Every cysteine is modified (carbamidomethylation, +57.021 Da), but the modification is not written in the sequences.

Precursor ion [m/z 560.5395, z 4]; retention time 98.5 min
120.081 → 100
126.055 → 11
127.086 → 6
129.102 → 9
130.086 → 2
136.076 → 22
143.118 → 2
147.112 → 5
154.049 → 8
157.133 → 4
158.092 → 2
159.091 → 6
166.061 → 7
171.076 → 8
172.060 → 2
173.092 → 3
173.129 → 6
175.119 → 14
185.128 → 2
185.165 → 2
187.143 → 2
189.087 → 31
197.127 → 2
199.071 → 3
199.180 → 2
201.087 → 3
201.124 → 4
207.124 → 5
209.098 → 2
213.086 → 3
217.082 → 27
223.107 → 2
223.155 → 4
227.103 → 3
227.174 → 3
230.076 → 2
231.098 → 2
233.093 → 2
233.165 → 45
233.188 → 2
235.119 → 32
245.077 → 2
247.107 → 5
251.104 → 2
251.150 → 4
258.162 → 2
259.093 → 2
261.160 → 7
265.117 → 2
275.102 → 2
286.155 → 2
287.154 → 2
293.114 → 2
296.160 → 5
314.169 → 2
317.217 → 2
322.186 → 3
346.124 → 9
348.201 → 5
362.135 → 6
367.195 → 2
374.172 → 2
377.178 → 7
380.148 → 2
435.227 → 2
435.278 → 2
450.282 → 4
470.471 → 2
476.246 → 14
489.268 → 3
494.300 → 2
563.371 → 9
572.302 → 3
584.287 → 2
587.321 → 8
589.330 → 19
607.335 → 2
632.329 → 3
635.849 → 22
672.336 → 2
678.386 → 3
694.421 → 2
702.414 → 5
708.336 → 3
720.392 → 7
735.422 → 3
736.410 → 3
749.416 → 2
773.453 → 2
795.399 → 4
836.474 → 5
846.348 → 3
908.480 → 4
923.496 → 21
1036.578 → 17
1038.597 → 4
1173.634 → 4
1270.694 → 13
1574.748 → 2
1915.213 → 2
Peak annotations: y1 (147.112), y3 (450.282), y4 (563.371), y5 (678.386), y6 (735.422), y7 (836.474), y8 (923.496), y9 (1036.578), y10 (1173.634), y10^2 (587.321), y11 (1270.694), y11^2 (635.849), b2 (261.160), y1-H2O (129.102), y1-NH3 (130.086), a2 (233.165), ST-H2O internal (171.076), IS-CO internal (173.129), ST internal (189.087), SE-H2O internal (199.071), IS internal (201.124), PH-CO internal (207.124), SE internal (217.082), YS-CO internal (223.107), HI-CO internal (223.155), EE-CO internal (231.098), YS-H2O internal (233.093), PH internal (235.119), YS internal (251.104), HI internal (251.150), EE internal (259.093), EY-CO internal (265.117), EY-H2O internal (275.102), EY internal (293.114), SEE internal (346.124), IPH internal (348.201), F immonium (120.081), Y immonium (136.076)
ID: FISEEYSIPHISTGDIFRK
Confidence: 99%
Mods: none
Formula: C103H155N25O31
Explained intensity: 66%
Bond coverage: 11 of 18
Measured neutral mass: 2238.129 Da

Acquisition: Experimental condition: organism: Clostridium kluyveri-dominated enrichment culture; material: cell pellet; medium: mineral medium. Proteolysis was carried out with trypsin. The fragmentation method was HCD, and the measurements were made on Q Exactive.